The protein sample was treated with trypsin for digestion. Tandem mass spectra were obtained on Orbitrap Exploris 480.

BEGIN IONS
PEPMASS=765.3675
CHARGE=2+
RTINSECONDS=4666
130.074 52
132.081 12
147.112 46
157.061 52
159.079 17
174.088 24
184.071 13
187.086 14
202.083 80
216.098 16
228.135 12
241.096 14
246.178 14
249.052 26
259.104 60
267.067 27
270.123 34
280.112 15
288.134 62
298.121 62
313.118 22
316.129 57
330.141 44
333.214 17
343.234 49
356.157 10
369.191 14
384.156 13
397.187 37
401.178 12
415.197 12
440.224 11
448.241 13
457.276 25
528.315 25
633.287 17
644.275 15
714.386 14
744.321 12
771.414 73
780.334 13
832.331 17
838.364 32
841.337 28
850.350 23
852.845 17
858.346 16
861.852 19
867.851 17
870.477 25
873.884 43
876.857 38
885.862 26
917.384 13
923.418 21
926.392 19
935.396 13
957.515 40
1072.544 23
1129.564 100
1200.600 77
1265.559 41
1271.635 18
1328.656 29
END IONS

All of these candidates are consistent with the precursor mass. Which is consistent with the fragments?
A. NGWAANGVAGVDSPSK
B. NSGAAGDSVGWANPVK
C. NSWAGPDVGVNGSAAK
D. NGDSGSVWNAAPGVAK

The answer is NSGAAGDSVGWANPVK, option B.

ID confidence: 99%
Assignments: 147.112: y1 | 246.178: y2 | 343.234: y3 | 457.276: y4 | 528.315: y5 | 714.386: y6 | 771.414: y7 | 870.477: y8 | 957.515: y9 | 1072.544: y10 | 1129.564: y11 | 1200.600: y12 | 1271.635: y13 | 1328.656: y14 | 202.083: b2 | 259.104: b3 | 330.141: b4 | 401.178: b5 | 184.071: b2-H2O | 241.096: b3-H2O | 313.118: b4-NH3 | 384.156: b5-NH3 | 174.088: a2 | 216.098: SGA internal